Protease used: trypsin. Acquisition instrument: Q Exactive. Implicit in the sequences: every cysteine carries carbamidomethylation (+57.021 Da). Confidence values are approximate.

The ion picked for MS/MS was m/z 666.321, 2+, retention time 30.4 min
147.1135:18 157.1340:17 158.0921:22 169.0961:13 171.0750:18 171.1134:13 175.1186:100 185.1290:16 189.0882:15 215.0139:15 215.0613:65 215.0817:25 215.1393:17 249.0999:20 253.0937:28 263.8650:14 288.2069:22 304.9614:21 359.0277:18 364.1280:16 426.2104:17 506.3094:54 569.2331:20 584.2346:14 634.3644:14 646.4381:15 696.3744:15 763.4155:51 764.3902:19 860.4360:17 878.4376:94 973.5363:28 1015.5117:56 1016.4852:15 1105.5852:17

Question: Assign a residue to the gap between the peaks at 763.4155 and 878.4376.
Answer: A difference of 115.0221 is observed; it matches aspartate (D), residue mass 115.0269.

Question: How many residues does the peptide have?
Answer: A total of 12 residues.

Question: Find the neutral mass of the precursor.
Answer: 1330.627 Da, which is the difference m/z − 1.00728 multiplied by 2.

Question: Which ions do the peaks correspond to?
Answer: 175.12 y1 | 506.31 y4 | 763.42 y7 | 878.44 y8 | 1015.51 y9 | 189.09 b2 | 569.23 b5 | 158.09 y1-NH3 | 860.44 y8-H2O | 171.08 b2-H2O | 157.13 internal-AL-CO | 185.13 internal-AL | 253.09 internal-HD

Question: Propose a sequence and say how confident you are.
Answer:
* STQHDAADALFR (almost certain)